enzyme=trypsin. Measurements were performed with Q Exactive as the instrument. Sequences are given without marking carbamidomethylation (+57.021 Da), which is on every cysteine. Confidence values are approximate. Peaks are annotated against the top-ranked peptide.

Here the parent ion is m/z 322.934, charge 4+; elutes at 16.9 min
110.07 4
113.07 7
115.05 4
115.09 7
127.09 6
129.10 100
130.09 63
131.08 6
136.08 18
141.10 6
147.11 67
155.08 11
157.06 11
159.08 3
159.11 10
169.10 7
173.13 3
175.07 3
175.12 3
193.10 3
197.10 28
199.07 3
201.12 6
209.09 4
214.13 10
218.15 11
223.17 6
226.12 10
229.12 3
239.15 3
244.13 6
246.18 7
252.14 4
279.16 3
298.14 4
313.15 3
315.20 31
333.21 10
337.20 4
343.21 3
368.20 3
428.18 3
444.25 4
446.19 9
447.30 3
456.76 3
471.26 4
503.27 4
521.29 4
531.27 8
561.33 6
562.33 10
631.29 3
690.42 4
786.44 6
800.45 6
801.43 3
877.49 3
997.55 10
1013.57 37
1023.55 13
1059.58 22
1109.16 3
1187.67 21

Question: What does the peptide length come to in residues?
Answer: Length: 12 residues.

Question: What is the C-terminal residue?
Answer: Lysine (K).

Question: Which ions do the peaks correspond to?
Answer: [(129.10, "y1-H2O"), (147.11, "y1"), (130.09, "y1-NH3"), (1187.67, "y11"), (136.08, "imm. Y"), (1023.55, "b10-H2O"), (131.08, "a2"), (444.25, "b8(2+)"), (521.29, "b10(2+)"), (368.20, "internal-GRPG"), (159.08, "b2"), (877.49, "y8")]

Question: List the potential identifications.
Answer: TGRPGYVRPGTK [fairly confident, 95%]

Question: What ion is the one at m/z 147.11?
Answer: It is y1 at m/z 147.11: the last residue (K), charge 1+.